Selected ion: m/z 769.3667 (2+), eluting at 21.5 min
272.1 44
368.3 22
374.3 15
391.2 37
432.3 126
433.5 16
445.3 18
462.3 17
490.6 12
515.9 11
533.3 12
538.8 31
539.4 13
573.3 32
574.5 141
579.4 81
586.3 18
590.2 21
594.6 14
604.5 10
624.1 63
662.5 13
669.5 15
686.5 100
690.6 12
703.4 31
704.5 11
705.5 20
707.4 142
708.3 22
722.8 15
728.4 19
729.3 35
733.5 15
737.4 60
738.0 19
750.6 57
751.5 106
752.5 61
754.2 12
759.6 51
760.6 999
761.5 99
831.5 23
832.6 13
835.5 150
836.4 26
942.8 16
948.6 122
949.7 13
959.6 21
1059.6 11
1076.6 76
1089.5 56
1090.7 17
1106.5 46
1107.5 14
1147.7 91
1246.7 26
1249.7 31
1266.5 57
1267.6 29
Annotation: 272.1 -> y2+; 391.2 -> b3+; 432.3 -> y3+; 433.5 -> y3+ isotope; 538.8 -> y8++; 573.3 -> b5-NH3+; 574.5 -> y9++; 579.4 -> y4+; 590.2 -> b5+; 624.1 -> y10++; 686.5 -> b6-NH3+; 703.4 -> b6+; 704.5 -> b6+ isotope; 707.4 -> y5+; 708.3 -> y5+ isotope; 760.6 -> precursor-H2O++; 831.5 -> b7+; 832.6 -> b7+ isotope; 835.5 -> y6+; 836.4 -> y6+ isotope; 948.6 -> y7+; 949.7 -> y7+ isotope; 959.6 -> b8+; 1076.6 -> y8+; 1089.5 -> b9-NH3+; 1090.7 -> b9-NH3+ isotope; 1106.5 -> b9+; 1107.5 -> b9+ isotope; 1147.7 -> y9+; 1246.7 -> y10+; 1249.7 -> b10-NH3+; 1266.5 -> b10+; 1267.6 -> b10+ isotope
Peptide: QYVAQLQQM(ox)C(cam)PR
P(correct): 0.99
Modified residues: oxidation on M9 and carbamidomethylation on C10 | Molecular formula: C64H104N20O20S2 | Calculated monoisotopic mass: 1536.7177 Da | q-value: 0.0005

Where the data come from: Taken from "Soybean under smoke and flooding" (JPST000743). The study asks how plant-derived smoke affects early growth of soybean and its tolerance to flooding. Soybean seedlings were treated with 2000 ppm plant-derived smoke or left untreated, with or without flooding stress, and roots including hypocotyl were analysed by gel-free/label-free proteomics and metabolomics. Experimental condition: organism: Glycine max. Protein digestion was performed with trypsin. The instrument used was LTQ Orbitrap. Fragment tolerance: 0.5 m/z.